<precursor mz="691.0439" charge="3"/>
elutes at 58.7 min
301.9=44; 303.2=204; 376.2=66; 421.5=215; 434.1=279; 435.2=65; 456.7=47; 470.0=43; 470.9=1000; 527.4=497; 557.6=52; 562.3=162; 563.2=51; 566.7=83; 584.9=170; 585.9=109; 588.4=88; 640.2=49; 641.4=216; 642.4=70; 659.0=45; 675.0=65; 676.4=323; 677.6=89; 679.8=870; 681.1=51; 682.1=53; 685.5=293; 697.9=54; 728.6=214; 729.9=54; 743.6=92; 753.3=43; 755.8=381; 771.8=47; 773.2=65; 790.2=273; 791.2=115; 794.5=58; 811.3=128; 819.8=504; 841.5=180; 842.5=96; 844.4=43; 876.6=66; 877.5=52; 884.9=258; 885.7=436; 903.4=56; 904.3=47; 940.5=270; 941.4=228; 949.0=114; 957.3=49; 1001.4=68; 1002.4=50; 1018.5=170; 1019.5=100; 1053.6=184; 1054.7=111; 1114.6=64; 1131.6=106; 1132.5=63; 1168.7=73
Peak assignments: 303.2 [y2] | 421.5 [b6++] | 434.1 [y3] | 435.2 [y3 isotope] | 470.9 [b7++] | 527.4 [b8++] | 562.3 [y4] | 563.2 [y4 isotope] | 566.7 [y9++] | 584.9 [b9++] | 641.4 [b10++] | 676.4 [y5] | 677.6 [y5 isotope] | 728.6 [b5] | 755.8 [b12++] | 790.2 [y6] | 791.2 [y6 isotope] | 819.8 [b13++] | 841.5 [b6] | 842.5 [b6 isotope] | 884.9 [b14++] | 903.4 [y7] | 940.5 [b7] | 949.0 [b15++] | 1018.5 [y8] | 1019.5 [y8 isotope] | 1053.6 [b8] | 1054.7 [b8 isotope] | 1131.6 [y9] | 1132.5 [y9 isotope] | 1168.7 [b9]
Peptide call: (tmt)-GELAQLVIDLNNQMQR, 99%
Mods: a TMT 6/10/11-plex tag on the N-terminus
Monoisotopic mass: 2070.1095 Da
Precursor error: +0.2 ppm
Organism: Homo sapiens
Order taken from the database: G1-Q5

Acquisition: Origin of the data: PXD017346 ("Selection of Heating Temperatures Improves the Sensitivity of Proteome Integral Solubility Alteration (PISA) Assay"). Sampled organism(s): Homo sapiens. Lysates reduced (TCEP), alkylated (iodoacetamide), SP3 on-bead Lys-C/trypsin digestion, TMT labelling, pooling, high-pH reversed-phase fractionation into 24 fractions; LC-MS/MS with FAIMS on Orbitrap Fusion. Conditions of this sample: material: cell line lysate. Digestion: trypsin. The instrument was Orbitrap Fusion, and the fragmentation method was CID. Low-resolution MS/MS; allow 0.5 m/z on fragment masses.